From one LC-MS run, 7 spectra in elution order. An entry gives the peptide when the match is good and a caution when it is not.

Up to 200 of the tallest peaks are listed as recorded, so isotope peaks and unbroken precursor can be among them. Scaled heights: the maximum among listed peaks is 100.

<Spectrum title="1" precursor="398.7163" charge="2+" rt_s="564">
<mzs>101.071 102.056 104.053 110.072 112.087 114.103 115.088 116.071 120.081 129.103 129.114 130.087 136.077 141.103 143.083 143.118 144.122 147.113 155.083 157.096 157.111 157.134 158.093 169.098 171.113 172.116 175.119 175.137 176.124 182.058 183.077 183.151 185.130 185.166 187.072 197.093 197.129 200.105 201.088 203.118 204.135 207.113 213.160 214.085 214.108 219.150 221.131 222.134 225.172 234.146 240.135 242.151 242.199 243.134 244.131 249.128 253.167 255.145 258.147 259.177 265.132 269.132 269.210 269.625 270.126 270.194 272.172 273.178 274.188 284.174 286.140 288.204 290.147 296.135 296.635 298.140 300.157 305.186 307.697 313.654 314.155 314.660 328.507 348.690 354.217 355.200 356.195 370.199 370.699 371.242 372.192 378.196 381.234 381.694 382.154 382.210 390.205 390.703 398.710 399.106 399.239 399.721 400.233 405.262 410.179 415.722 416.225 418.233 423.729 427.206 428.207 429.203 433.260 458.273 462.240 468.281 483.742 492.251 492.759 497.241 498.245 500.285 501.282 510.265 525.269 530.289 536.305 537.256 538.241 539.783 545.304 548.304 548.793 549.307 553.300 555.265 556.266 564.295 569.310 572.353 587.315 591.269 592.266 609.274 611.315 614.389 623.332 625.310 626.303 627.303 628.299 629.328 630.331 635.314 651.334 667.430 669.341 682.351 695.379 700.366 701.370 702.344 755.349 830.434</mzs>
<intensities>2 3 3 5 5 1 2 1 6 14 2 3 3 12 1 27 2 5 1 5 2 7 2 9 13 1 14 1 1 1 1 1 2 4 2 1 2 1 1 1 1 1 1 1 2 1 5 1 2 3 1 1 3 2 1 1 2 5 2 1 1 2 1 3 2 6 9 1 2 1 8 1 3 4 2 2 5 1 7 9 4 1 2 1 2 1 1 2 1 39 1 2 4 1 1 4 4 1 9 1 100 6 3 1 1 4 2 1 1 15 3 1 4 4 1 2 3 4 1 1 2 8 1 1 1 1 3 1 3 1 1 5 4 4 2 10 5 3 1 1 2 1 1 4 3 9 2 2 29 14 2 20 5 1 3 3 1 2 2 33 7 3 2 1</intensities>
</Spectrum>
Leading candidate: TFDKASK
How sure: 0.60
Also possible: anything else, 0.40
Precursor neutral mass: 795.418 Da
Peak assignments: 147.113 (y1), 234.146 (y2), 305.186 (y3), 548.304 (y5), 695.379 (y6), 249.128 (b2), 492.251 (b4), 129.103 (y1-H2O), 130.087 (y1-NH3), 530.289 (y5-H2O), 221.131 (a2), 390.205 (precursor-NH3++), 120.081 (imm(F)), 222.134 (a2 isotope), 390.703 (precursor-NH3++ isotope)

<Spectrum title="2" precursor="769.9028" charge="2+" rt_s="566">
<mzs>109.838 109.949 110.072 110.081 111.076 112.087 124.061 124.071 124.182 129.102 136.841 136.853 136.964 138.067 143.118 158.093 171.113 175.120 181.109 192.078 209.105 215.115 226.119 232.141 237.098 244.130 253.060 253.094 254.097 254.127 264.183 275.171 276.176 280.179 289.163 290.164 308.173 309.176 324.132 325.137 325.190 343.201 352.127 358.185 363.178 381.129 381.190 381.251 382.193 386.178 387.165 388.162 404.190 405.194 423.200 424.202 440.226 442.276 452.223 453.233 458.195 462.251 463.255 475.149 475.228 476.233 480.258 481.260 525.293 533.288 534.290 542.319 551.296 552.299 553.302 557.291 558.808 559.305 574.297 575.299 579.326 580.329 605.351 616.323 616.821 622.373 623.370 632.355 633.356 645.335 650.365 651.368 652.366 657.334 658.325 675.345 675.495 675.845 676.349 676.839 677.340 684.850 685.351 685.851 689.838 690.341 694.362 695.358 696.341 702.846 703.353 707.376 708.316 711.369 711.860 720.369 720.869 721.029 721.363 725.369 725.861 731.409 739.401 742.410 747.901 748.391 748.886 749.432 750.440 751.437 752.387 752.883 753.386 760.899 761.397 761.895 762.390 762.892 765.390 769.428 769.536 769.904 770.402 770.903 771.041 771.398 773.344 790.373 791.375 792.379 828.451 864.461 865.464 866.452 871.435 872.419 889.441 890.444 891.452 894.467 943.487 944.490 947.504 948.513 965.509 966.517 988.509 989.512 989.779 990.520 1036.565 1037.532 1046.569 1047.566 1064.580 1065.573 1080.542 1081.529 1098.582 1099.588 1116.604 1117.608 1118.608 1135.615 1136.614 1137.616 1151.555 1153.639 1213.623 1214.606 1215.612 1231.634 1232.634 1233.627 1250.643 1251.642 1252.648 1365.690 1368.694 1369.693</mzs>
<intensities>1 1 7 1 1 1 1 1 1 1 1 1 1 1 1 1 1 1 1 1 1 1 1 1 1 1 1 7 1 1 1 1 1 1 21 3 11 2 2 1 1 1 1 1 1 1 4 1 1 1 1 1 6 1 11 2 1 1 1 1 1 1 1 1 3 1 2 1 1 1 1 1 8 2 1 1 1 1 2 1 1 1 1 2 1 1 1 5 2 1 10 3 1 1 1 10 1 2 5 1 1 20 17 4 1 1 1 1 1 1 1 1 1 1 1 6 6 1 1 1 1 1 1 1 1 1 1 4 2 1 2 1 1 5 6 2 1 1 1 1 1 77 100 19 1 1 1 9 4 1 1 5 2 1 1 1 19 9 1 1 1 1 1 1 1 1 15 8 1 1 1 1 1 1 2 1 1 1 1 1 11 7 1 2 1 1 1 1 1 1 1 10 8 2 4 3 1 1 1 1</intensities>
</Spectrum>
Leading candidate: VAHDKVVDTVAN(deam)GGR
How sure: 0.99
Bond coverage: 14 of 14 | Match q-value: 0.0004 | Protein match: Small ribosomal subunit protein uS2 (rpsB, Q72DQ5) | Precursor neutral mass: 1537.791 Da | Residues the ladder does not order: none
Peak assignments: 175.120 (y1), 232.141 (y2), 289.163 (y3), 404.190 (y4), 475.228 (y5), 574.297 (y6), 675.345 (y7), 790.373 (y8), 889.441 (y9), 988.509 (y10), 1116.604 (y11), 558.808 (y11++), 1231.634 (y12), 616.323 (y12++), 1368.694 (y13), 684.850 (y13++), 720.369 (y14++), 171.113 (b2), 308.173 (b3), 423.200 (b4), 551.296 (b5), 650.365 (b6), 749.432 (b7), 864.461 (b8), 965.509 (b9), 1064.580 (b10), 1135.615 (b11), 1250.643 (b12), 158.093 (y1-NH3), 215.115 (y2-NH3), 386.178 (y4-H2O), 387.165 (y4-NH3), 657.334 (y7-H2O), 773.344 (y8-NH3), 871.435 (y9-H2O), 872.419 (y9-NH3), 1213.623 (y12-H2O), 1214.606 (y12-NH3), 711.369 (y14-H2O++), 711.860 (y14-NH3++), 533.288 (b5-H2O), 632.355 (b6-H2O), 947.504 (b9-H2O), 1046.569 (b10-H2O), 645.335 (b13-H2O++), 143.118 (a2), 280.179 (a3), 622.373 (a6), 760.899 (precursor-H2O++), 761.397 (precursor-NH3++), 769.904 (precursor++), 181.109 (internal AH-CO), 209.105 (internal AH), 244.130 (internal DK), 253.094 (internal HD), 324.132 (internal AHD), 343.201 (internal DKV), 381.190 (internal HDK), 480.258 (internal HDKV), 110.072 (imm(H)), 112.087 (imm(R-NH3)), 111.076 (imm(H) isotope), 254.097 (internal HD isotope), 290.164 (y3 isotope), 309.176 (b3 isotope), 325.137 (internal AHD isotope), 382.193 (internal HDK isotope), 405.194 (y4 isotope), 424.202 (b4 isotope), 476.233 (y5 isotope), 481.260 (internal HDKV isotope), 534.290 (b5-H2O isotope), 552.299 (b5 isotope), 553.302 (b5 2nd isotope), 559.305 (y11++ isotope), 575.299 (y6 isotope), 616.821 (y12++ isotope), 633.356 (b6-H2O isotope), 651.368 (b6 isotope), 652.366 (b6 2nd isotope), 676.349 (y7 isotope), 685.351 (y13++ isotope), 685.851 (y13++ 2nd isotope), 720.869 (y14++ isotope), 750.440 (b7 isotope), 751.437 (b7 2nd isotope), 761.895 (precursor-NH3++ isotope), 762.390 (precursor-NH3++ 2nd isotope), 762.892 (precursor-NH3++ 3rd isotope), 770.402 (precursor++ isotope), 770.903 (precursor++ 2nd isotope), 771.398 (precursor++ 3rd isotope), 791.375 (y8 isotope), 792.379 (y8 2nd isotope), 865.464 (b8 isotope), 890.444 (y9 isotope), 891.452 (y9 2nd isotope), 948.513 (b9-H2O isotope), 966.517 (b9 isotope), 989.512 (y10 isotope), 990.520 (y10 2nd isotope), 1047.566 (b10-H2O isotope), 1117.608 (y11 isotope), 1118.608 (y11 2nd isotope), 1136.614 (b11 isotope), 1137.616 (b11 2nd isotope), 1215.612 (y12-NH3 isotope), 1232.634 (y12 isotope), 1233.627 (y12 2nd isotope), 1251.642 (b12 isotope), 1252.648 (b12 2nd isotope), 1369.693 (y13 isotope)

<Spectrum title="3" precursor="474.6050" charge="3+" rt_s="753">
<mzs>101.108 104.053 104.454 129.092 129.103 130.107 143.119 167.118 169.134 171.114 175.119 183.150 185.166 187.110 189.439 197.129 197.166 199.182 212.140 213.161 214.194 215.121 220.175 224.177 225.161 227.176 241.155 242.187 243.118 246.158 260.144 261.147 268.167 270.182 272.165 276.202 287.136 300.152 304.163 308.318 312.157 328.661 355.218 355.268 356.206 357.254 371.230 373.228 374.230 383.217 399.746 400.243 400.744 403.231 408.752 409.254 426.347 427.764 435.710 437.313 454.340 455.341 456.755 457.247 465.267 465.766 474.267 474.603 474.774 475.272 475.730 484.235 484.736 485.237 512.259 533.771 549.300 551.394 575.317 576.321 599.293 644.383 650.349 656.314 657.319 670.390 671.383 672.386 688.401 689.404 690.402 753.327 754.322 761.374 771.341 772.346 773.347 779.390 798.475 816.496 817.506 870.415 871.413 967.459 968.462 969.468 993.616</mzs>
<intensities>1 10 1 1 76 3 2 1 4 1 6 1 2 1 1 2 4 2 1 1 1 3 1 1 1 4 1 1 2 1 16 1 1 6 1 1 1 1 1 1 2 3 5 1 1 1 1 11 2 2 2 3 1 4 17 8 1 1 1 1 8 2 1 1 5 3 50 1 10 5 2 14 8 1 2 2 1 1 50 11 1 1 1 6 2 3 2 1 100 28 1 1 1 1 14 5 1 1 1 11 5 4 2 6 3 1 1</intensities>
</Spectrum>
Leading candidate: KILVPVDGSEHAR as its M+1 isotope
How sure: 0.99
Bond coverage: 11 of 12 | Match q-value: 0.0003 | Protein match: Universal stress protein family (DVU_0893, Q72DN6) | Precursor neutral mass: 1420.793 Da (M+1 peak) | Residues the ladder does not order: K1-I2
Peak assignments: 175.119 (y1), 246.158 (y2), 383.217 (y3), 512.259 (y4), 599.293 (y5), 300.152 (y5++), 656.314 (y6), 328.661 (y6++), 771.341 (y7), 870.415 (y8), 435.710 (y8++), 967.459 (y9), 484.235 (y9++), 533.771 (y10++), 242.187 (b2), 355.268 (b3), 454.340 (b4), 551.394 (b5), 276.202 (b5++), 753.327 (y7-H2O), 224.177 (b2-H2O), 225.161 (b2-NH3), 169.134 (b3-H2O++), 437.313 (b4-NH3), 101.108 (a1), 214.194 (a2), 426.347 (a4), 474.267 (precursor+++), 455.341 (b4 isotope), 474.603 (precursor+++ isotope), 484.736 (y9++ isotope), 485.237 (y9++ 2nd isotope), 657.319 (y6 isotope), 772.346 (y7 isotope), 773.347 (y7 2nd isotope), 871.413 (y8 isotope), 968.462 (y9 isotope), 969.468 (y9 2nd isotope)

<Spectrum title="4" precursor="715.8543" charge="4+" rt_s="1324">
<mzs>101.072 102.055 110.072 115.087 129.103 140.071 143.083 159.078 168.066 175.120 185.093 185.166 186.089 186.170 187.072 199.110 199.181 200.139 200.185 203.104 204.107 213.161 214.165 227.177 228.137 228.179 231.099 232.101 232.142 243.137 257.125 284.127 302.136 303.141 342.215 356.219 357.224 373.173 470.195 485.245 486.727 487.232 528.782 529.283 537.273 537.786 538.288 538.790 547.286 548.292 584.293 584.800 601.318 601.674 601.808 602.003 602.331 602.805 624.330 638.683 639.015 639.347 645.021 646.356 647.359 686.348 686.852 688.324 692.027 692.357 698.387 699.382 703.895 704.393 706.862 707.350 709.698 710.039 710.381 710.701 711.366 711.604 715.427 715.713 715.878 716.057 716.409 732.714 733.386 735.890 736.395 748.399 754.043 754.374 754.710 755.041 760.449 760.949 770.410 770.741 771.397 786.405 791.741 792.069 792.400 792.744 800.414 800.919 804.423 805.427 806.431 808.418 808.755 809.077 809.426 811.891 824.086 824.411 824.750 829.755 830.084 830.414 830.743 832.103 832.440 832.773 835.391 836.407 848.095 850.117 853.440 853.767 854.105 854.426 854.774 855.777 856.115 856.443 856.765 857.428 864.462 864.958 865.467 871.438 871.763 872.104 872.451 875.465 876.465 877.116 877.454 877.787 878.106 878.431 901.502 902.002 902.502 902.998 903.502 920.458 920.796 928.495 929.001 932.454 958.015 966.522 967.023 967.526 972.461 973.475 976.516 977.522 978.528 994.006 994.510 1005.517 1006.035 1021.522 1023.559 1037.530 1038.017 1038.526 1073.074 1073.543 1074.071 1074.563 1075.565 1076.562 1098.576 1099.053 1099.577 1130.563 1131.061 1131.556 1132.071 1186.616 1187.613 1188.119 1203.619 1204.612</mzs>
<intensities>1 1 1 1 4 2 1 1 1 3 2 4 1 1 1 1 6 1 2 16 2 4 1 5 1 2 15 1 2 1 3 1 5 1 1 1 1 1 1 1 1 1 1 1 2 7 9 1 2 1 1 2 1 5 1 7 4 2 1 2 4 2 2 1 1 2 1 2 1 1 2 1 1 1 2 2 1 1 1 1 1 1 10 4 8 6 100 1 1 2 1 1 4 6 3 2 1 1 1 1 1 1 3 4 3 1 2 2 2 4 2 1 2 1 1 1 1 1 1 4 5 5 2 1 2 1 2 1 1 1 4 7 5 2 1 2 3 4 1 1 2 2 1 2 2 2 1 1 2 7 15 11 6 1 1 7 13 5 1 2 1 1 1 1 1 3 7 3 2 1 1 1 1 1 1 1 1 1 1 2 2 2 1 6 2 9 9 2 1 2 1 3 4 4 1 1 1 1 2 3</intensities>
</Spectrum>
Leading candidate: TEAANLDASMQKEVGIKTHFATM(ox)GHR as its M+1 isotope
How sure: 0.45
Also possible: TEAAN(deam)LDASMQKEVGIKTHFATM(ox)GHR, 0.40; TEAANLDASMQKEVGIKTHFATMGH(ox)R as its M+1 isotope, 0.15
Protein match: Zinc resistance-associated protein homolog (DVU_3384, Q725P0) | Precursor neutral mass: 2859.388 Da (M+1 peak)
Peak assignments (best match): 175.120 (y1), 688.324 (y6), 835.391 (y7), 972.461 (y8), 486.727 (y8++), 686.348 (y12++), 735.890 (y13++), 800.414 (y14++), 864.462 (y15++), 928.495 (y16++), 994.006 (y17++), 1037.530 (y18++), 692.027 (y18+++), 1130.563 (y20++), 754.043 (y20+++), 791.741 (y21+++), 829.755 (y22+++), 853.440 (y23+++), 877.116 (y24+++), 231.099 (b2), 302.136 (b3), 373.173 (b4), 624.330 (y6-CH4SO), 771.397 (y7-CH4SO), 703.895 (y13-CH4SO++), 284.127 (b3-H2O), 470.195 (b5-NH3), 203.104 (a2), 257.125 (internal AAN), 101.072 (imm(Q)), 102.055 (imm(E)), 110.072 (imm(H)), 204.107 (a2 isotope), 232.101 (b2 isotope), 303.141 (b3 isotope), 487.232 (y8++ isotope), 686.852 (y12++ isotope), 692.357 (y18+++ isotope), 704.393 (y13-CH4SO++ isotope), 736.395 (y13++ isotope), 754.374 (y20+++ isotope), 754.710 (y20+++ 2nd isotope), 755.041 (y20+++ 3rd isotope), 792.069 (y21+++ isotope), 792.400 (y21+++ 2nd isotope), 800.919 (y14++ isotope), 830.084 (y22+++ isotope), 830.414 (y22+++ 2nd isotope), 830.743 (y22+++ 3rd isotope), 853.767 (y23+++ isotope), 854.105 (y23+++ 2nd isotope), 864.958 (y15++ isotope), 877.454 (y24+++ isotope), 877.787 (y24+++ 2nd isotope), 929.001 (y16++ isotope), 994.510 (y17++ isotope), 1131.061 (y20++ isotope), 1131.556 (y20++ 2nd isotope)

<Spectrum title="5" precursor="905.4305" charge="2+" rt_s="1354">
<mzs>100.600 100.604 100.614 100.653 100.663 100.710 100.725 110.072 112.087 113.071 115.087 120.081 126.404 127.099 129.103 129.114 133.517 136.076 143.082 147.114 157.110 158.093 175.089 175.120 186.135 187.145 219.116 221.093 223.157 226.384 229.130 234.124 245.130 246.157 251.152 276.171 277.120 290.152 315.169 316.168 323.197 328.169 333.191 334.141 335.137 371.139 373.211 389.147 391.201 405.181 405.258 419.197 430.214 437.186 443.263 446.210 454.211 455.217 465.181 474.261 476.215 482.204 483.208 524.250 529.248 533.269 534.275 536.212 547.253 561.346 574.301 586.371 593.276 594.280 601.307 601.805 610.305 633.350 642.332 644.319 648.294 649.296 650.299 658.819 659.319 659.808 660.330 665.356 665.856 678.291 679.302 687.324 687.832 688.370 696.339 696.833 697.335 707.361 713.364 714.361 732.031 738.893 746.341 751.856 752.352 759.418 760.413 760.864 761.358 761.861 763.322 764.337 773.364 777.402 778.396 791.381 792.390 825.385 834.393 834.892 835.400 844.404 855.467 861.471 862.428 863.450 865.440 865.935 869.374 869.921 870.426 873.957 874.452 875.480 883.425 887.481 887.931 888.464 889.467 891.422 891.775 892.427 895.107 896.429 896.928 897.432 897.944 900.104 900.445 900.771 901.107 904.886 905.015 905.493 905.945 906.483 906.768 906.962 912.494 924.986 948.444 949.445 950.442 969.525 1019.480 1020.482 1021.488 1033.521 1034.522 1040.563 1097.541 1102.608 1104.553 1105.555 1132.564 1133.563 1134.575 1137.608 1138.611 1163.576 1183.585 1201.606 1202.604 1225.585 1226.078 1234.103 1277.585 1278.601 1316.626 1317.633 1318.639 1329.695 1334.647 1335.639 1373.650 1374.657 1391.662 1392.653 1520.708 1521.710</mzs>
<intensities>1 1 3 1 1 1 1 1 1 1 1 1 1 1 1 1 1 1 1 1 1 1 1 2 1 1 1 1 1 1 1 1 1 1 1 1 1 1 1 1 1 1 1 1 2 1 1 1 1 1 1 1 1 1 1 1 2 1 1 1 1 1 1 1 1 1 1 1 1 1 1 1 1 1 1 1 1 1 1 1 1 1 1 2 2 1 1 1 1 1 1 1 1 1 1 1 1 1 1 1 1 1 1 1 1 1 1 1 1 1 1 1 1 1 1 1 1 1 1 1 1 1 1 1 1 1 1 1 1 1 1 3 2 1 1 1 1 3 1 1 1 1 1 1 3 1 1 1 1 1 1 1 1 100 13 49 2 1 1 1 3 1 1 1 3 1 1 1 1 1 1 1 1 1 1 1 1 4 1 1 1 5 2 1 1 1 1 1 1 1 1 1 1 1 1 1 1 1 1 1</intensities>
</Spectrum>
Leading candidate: AAFEGW(ox)LAGKDDAEASR
How sure: 0.90
Bond coverage: 14 of 16 | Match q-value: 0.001 | Protein match: Pyruvate:ferredoxin oxidoreductase (poR, Q726T1) | Precursor neutral mass: 1808.846 Da | Residues the ladder does not order: A13-E14, A15-S16
Peak assignments: 175.120 (y1), 333.191 (y3), 533.269 (y5), 648.294 (y6), 763.322 (y7), 891.422 (y8), 446.210 (y8++), 948.444 (y9), 1019.480 (y10), 1132.564 (y11), 1334.647 (y12), 1391.662 (y13), 696.339 (y13++), 1520.708 (y14), 760.864 (y14++), 834.393 (y15++), 869.921 (y16++), 143.082 (b2), 290.152 (b3), 419.197 (b4), 476.215 (b5), 678.291 (b6), 791.381 (b7), 862.428 (b8), 1277.585 (b12), 157.110 (y1-H2O), 158.093 (y1-NH3), 245.130 (y2-NH3), 316.168 (y3-NH3), 1316.626 (y12-H2O), 658.819 (y12-H2O++), 1373.650 (y13-H2O), 687.324 (y13-H2O++), 751.856 (y14-H2O++), 825.385 (y15-H2O++), 773.364 (b7-H2O), 844.404 (b8-H2O), 115.087 (a2), 391.201 (a4), 650.299 (a6), 896.429 (precursor-H2O++), 896.928 (precursor-NH3++), 334.141 (internal FEG), 371.139 (internal EGW(ox)-H2O), 389.147 (internal EGW(ox)), 405.181 (internal AFEG), 112.087 (imm(R-NH3)), 120.081 (imm(F)), 129.114 (imm(R)), 534.275 (y5 isotope), 649.296 (y6 isotope), 659.319 (y12-H2O++ isotope), 687.832 (y13-H2O++ isotope), 752.352 (y14-H2O++ isotope), 792.390 (b7 isotope), 834.892 (y15++ isotope), 835.400 (y15++ 2nd isotope), 892.427 (y8 isotope), 897.432 (precursor-NH3++ isotope), 949.445 (y9 isotope), 950.442 (y9 2nd isotope), 1020.482 (y10 isotope), 1021.488 (y10 2nd isotope), 1133.563 (y11 isotope), 1134.575 (y11 2nd isotope), 1317.633 (y12-H2O isotope), 1318.639 (y12-H2O 2nd isotope), 1335.639 (y12 isotope), 1374.657 (y13-H2O isotope), 1521.710 (y14 isotope)

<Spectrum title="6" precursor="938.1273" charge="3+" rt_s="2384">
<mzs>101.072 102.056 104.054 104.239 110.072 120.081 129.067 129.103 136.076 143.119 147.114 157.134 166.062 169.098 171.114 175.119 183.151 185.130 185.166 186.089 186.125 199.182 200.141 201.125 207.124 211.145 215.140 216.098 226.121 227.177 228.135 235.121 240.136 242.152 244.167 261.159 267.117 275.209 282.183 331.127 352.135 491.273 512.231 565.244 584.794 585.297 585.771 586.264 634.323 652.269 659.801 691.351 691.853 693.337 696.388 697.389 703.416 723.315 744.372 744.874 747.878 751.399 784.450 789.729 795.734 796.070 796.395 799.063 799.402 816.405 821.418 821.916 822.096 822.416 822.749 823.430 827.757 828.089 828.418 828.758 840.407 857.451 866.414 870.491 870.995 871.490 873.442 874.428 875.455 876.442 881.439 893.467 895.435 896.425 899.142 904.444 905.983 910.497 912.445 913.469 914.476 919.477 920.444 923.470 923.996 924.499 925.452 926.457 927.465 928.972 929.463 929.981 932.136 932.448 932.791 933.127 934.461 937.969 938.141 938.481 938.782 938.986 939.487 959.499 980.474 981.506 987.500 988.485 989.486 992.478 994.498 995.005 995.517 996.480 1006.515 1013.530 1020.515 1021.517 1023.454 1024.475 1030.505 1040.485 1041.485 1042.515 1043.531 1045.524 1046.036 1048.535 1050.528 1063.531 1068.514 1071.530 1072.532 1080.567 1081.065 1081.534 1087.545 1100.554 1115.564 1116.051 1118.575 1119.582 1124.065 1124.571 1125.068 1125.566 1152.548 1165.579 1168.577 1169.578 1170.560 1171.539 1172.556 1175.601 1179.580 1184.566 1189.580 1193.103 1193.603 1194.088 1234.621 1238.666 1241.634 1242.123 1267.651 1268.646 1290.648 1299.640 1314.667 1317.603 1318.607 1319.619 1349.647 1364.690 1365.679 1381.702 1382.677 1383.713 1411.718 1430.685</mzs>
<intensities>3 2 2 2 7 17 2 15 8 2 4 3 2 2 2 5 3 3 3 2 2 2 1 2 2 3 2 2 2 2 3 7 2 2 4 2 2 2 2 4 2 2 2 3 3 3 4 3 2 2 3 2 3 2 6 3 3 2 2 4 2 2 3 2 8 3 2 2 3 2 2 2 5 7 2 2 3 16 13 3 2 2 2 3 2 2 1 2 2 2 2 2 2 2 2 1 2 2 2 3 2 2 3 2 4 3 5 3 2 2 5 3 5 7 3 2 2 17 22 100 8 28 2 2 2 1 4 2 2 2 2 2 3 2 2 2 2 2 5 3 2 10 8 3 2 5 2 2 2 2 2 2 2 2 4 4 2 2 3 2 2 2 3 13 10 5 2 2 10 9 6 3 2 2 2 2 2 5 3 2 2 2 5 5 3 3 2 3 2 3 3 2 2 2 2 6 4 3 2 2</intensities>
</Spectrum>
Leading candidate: TNDPHSATAQFFINVKDNDFLNFR as its M+1 isotope
How sure: 0.50
Also possible: TNDPHSATAQFFIN(deam)VKDNDFLNFR, 0.45
The extra dalton could be deamidation or an isotope peak.
Protein match: Peptidyl-prolyl cis-trans isomerase (ppiB-2, Q72AW7) | Precursor neutral mass: 2811.360 Da (M+1 peak)
Peak assignments (best match): 175.119 (y1), 696.388 (y5), 925.452 (y7), 1040.485 (y8), 1168.577 (y9), 584.794 (y9++), 1267.651 (y10), 634.323 (y10++), 1381.702 (y11), 691.351 (y11++), 821.418 (y13++), 994.498 (y16++), 1080.567 (y18++), 1124.065 (y19++), 827.757 (y21+++), 216.098 (b2), 331.127 (b3), 565.244 (b5), 652.269 (b6), 723.315 (b7), 1023.454 (b10), 512.231 (b10++), 585.771 (b11++), 1317.603 (b12), 1430.685 (b13), 1364.690 (y11-NH3), 1071.530 (y18-H2O++), 1115.564 (y19-NH3++), 992.478 (b18-NH3++), 1179.580 (b21-H2O++), 932.136 (precursor-NH3+++), 101.072 (imm(Q)), 110.072 (imm(H)), 120.081 (imm(F)), 585.297 (y9++ isotope), 691.853 (y11++ isotope), 697.389 (y5 isotope), 821.916 (y13++ isotope), 828.089 (y21+++ isotope), 828.418 (y21+++ 2nd isotope), 828.758 (y21+++ 3rd isotope), 926.457 (y7 isotope), 927.465 (y7 2nd isotope), 995.005 (y16++ isotope), 1041.485 (y8 isotope), 1081.065 (y18++ isotope), 1124.571 (y19++ isotope), 1125.068 (y19++ 2nd isotope), 1125.566 (y19++ 3rd isotope), 1169.578 (y9 isotope), 1268.646 (y10 isotope), 1318.607 (b12 isotope), 1319.619 (b12 2nd isotope)

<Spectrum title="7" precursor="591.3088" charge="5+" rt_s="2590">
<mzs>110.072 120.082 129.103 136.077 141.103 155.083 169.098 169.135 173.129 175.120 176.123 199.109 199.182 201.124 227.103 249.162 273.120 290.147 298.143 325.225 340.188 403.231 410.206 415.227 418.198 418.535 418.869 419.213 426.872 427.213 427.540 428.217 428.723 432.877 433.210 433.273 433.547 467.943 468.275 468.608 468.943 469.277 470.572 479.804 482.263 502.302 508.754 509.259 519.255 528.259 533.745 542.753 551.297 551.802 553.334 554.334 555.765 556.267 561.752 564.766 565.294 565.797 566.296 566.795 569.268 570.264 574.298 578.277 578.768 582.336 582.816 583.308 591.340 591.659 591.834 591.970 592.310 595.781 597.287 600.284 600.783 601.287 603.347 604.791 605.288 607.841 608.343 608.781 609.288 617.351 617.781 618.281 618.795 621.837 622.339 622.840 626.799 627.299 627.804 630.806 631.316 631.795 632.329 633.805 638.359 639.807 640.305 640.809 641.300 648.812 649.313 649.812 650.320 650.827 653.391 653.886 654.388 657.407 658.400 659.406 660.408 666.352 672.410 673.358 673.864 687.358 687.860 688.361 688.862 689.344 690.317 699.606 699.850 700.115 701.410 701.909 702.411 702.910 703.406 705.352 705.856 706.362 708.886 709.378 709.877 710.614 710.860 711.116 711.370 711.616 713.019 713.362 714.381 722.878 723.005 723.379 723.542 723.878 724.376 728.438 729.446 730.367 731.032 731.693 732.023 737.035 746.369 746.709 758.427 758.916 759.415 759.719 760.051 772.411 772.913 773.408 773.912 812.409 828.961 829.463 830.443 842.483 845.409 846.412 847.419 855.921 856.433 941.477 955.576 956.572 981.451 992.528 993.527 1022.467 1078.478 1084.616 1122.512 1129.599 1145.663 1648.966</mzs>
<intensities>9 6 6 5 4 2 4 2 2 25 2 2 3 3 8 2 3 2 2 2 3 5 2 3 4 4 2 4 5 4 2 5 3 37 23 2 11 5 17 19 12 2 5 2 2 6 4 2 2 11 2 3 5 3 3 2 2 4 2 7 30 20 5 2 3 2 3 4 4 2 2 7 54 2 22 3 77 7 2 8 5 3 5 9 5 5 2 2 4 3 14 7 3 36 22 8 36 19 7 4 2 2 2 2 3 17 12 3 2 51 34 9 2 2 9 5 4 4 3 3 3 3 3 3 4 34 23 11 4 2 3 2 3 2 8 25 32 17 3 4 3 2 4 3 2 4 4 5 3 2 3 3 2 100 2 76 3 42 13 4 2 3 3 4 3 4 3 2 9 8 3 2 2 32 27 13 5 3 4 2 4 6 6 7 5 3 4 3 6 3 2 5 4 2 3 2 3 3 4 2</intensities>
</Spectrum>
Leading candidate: LYRPFSVEHLMAVLPASADTITVLDR with a calcium ion in place of two protons (+37.947 Da); the site is not settled
How sure: 0.90
Protein match: Pyruvate:ferredoxin oxidoreductase (poR, Q726T1) | Precursor neutral mass: 2951.508 Da
Peak assignments: 175.120 (y1), 290.147 (y2), 403.231 (y3), 502.302 (y4), 603.347 (y5), 564.766 (y10++), 600.284 (y11++), 648.812 (y12++), 705.352 (y13++), 855.921 (y16++), 730.367 (y20+++), 992.528 (b8), 565.294 (b9++), 621.837 (b10++), 687.358 (b11++), 722.878 (b12++), 772.411 (b13++), 828.961 (b14++), 746.369 (b20+++), 273.120 (y2-NH3), 555.765 (y10-H2O++), 639.807 (y12-H2O++), 249.162 (a2), 141.103 (internal PA-CO), 169.098 (internal PA), 173.129 (internal TV-CO), 201.124 (internal TV), 110.072 (imm(H)), 120.082 (imm(F)), 136.077 (imm(Y)), 176.123 (y1 isotope), 565.797 (b9++ isotope), 566.296 (b9++ 2nd isotope), 566.795 (b9++ 3rd isotope), 600.783 (y11++ isotope), 601.287 (y11++ 2nd isotope), 622.339 (b10++ isotope), 622.840 (b10++ 2nd isotope), 640.305 (y12-H2O++ isotope), 640.809 (y12-H2O++ 2nd isotope), 649.313 (y12++ isotope), 649.812 (y12++ 2nd isotope), 687.860 (b11++ isotope), 688.361 (b11++ 2nd isotope), 688.862 (b11++ 3rd isotope), 705.856 (y13++ isotope), 706.362 (y13++ 2nd isotope), 723.379 (b12++ isotope), 723.878 (b12++ 2nd isotope), 724.376 (b12++ 3rd isotope), 746.709 (b20+++ isotope), 772.913 (b13++ isotope), 773.408 (b13++ 2nd isotope), 773.912 (b13++ 3rd isotope), 829.463 (b14++ isotope), 993.527 (b8 isotope)

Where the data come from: The study's record names Nitratidesulfovibrio vulgaris str. Hildenborough and Methanococcus maripaludis S2. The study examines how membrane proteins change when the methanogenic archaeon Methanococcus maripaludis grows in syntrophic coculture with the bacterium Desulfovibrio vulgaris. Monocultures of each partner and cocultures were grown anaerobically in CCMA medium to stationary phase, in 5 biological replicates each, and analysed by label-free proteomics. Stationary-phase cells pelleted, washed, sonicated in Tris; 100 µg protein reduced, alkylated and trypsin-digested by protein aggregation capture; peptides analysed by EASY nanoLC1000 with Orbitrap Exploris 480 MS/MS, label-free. Conditions of this sample: material: whole cells; medium: CCMA medium, anaerobic, 37 °C; time: stationary phase. Digestion protease: trypsin. Mass spectrometer Orbitrap Exploris 480, fragmentation HCD.